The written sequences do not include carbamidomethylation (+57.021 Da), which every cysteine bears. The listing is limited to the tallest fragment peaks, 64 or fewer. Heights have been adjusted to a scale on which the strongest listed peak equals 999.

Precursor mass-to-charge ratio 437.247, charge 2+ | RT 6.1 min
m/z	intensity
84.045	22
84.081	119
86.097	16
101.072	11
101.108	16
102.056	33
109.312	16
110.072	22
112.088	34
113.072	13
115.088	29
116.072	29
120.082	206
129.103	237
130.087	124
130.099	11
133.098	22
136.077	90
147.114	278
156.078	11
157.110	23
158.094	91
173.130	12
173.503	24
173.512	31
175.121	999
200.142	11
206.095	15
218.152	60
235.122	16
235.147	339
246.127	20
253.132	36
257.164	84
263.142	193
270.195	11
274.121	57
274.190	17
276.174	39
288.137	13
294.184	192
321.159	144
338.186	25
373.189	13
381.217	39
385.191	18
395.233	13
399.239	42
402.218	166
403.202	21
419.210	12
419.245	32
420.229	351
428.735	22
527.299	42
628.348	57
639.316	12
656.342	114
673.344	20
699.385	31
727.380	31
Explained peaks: no assignments
Putative peptide: unassigned
Measured neutral mass: 872.479 Da

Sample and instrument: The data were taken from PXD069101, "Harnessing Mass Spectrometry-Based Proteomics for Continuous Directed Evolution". This sample is of Saccharomyces cerevisiae origin. Conditions of this sample: method: nano C18 LC, Orbitrap Fusion DDA, label-free. The sample was digested using trypsin. The data were collected using HCD fragmentation.